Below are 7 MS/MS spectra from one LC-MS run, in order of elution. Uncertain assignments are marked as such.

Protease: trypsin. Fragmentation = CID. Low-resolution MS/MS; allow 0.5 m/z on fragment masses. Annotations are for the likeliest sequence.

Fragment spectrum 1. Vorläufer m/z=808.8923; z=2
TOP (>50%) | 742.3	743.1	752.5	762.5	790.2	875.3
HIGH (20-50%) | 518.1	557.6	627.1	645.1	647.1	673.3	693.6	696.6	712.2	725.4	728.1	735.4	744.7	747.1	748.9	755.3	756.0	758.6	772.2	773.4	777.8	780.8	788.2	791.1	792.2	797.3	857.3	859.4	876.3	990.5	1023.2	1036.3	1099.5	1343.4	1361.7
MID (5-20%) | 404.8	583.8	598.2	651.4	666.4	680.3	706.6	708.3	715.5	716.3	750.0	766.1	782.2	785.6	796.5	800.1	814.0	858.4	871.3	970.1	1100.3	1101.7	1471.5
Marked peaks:
518.1	y4
647.1	y5 +E
875.3	y7 +EV
990.5	y8 +N(+0.98)
627.1	b5
742.3	b6 +N(+0.98)
871.3	b7 +E
1099.5	b9 +VE
876.3	y7 isotope
1100.3	b9 isotope
Proposed peptide: VRELEN(+0.98)EVENEQK (99%)
Modifications: deamidation on N6 | Theoretical neutral mass: 1615.7689 Da | Order not fixed by the main ion series: V1-E5, N10-K13

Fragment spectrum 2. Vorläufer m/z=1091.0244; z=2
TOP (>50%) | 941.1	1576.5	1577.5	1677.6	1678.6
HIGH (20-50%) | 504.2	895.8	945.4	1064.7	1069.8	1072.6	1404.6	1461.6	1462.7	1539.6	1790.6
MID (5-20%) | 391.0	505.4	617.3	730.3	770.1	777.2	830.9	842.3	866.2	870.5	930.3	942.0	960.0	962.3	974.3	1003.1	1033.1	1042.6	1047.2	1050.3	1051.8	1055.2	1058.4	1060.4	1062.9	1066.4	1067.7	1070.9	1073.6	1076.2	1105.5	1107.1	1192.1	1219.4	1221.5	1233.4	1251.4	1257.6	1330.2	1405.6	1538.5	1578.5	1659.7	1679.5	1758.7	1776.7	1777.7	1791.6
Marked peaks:
617.3	y5
730.3	y6 +L
1219.4	y10
1404.6	y12 +GQ
1461.6	y13 +G
1576.5	y14 +N(+0.98)
1677.6	y15 +T
1790.6	y16 +I
895.8	y16++
391.0	b3 +YQV
777.2	b7
962.3	b9 +GQ
1251.4	b11 +C(+57.02)E
1776.7	b16
842.3	y7-NH3
1233.4	b11-H2O
1758.7	b16-H2O
504.2	b4 or y4
945.4	y17++ or b9-NH3
1659.7	b15-H2O or y15-H2O
1405.6	y12 isotope
1462.7	y13 isotope
1577.5	y14 isotope
1678.6	y15 isotope
1777.7	b16 isotope
1791.6	y16 isotope
Proposed peptide: YQVITN(+0.98)GGQC(+57.02)EAELIVEEK (98%)
Modifications: deamidation on N6 and carbamidomethylation on C10 | Theoretical neutral mass: 2180.0307 Da | Order not fixed by the main ion series: Y1-V3, G8-Q9, C10-E11, A12-E13, I15-V16, E17-K19

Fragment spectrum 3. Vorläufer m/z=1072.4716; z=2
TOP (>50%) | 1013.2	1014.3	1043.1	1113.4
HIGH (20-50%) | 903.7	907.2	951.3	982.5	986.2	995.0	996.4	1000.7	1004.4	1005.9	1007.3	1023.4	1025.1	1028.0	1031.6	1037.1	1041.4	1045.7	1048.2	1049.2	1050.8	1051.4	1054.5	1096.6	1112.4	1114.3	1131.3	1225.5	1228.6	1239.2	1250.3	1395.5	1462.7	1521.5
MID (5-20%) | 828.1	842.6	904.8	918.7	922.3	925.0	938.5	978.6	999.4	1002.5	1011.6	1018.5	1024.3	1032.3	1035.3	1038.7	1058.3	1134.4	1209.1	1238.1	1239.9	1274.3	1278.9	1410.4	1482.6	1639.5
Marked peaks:
1013.2	y9
1112.4	y10 +V
1225.5	y11 +L
1482.6	y13 +EQ
1032.3	b9
1131.3	b10 +V
1113.4	b10-H2O
1521.5	b14-H2O
1014.3	y9 isotope
1114.3	b10-H2O isotope
Proposed peptide: MTVNESEQLVSCSMDDTVR (75%) / none of these (25%)

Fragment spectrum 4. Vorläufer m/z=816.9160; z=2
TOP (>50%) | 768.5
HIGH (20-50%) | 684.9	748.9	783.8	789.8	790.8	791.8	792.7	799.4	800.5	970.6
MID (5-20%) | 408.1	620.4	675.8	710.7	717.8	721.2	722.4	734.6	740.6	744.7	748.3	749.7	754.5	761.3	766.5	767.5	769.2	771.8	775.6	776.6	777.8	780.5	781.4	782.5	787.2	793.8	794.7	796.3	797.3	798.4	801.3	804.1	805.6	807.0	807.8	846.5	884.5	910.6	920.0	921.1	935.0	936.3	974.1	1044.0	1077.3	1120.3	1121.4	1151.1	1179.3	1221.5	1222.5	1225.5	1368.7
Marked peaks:
408.1	y3 +FNK
620.4	y5 +LV
721.2	y6 +T
1221.5	y11
1368.7	y12 +F
684.9	y12++
766.5	y13++ +Y
1225.5	b11
675.8	y12-H2O++
807.8	precursor-H2O++
1222.5	y11 isotope
Proposed peptide: TYFTN(+0.98)NVATLVFNK (55%) / TYFTNN(+0.98)VATLVFNK (40%)
The site of the modification is ambiguous.

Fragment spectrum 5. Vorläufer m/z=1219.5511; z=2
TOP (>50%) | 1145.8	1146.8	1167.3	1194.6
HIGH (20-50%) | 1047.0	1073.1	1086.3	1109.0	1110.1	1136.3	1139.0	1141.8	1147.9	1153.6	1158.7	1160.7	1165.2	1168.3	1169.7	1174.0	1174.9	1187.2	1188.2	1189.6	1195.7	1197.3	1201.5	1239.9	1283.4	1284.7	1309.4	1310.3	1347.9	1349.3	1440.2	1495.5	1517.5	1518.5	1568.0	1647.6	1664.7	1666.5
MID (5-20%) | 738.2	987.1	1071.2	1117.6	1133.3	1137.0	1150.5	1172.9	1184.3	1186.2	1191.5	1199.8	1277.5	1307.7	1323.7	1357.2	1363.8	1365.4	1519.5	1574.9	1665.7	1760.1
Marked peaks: nothing assigned
Proposed peptide: unknown

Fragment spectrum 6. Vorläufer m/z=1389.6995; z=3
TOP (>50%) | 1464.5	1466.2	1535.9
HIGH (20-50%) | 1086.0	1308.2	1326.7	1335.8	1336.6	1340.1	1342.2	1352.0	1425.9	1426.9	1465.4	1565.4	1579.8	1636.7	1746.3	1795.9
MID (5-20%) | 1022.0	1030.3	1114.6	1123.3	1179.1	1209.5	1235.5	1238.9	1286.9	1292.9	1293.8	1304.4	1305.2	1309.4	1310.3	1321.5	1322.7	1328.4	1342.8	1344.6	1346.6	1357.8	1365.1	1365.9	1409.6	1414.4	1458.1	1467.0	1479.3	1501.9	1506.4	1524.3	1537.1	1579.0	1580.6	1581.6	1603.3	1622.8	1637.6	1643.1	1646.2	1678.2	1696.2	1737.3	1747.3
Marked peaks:
1209.5	y11
1322.7	y12 +I
1464.5	y14 +AA
1123.3	y21++
1335.8	y25++
1409.6	y26++ +F
1466.2	y27++ +N
1580.6	y29++ +LD
1646.2	y30++ +M
1746.3	y32++ +VT
1342.2	y37+++
1235.5	b12
1030.3	b19++
1308.2	b24++
1352.0	b25++ +S
1479.3	b28++ +AAI
1565.4	b30++ +TA
1465.4	y14 isotope
Proposed peptide: AALPSHVVTMLDNFPTNLHPMSQLSAAITALNSESNFAR as its M+1 isotope (80%) / none of these (20%)

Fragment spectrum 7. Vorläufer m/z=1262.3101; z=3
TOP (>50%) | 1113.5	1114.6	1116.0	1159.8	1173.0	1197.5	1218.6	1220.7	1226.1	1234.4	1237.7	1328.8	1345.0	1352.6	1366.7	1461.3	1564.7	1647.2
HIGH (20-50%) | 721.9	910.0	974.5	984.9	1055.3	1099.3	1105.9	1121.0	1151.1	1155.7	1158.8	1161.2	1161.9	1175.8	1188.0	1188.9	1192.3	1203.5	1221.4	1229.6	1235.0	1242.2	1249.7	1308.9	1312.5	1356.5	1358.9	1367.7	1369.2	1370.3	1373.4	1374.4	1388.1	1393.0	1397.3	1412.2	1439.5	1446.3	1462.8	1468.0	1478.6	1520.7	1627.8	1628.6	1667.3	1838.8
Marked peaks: nothing assigned
Proposed peptide: no peptide assigned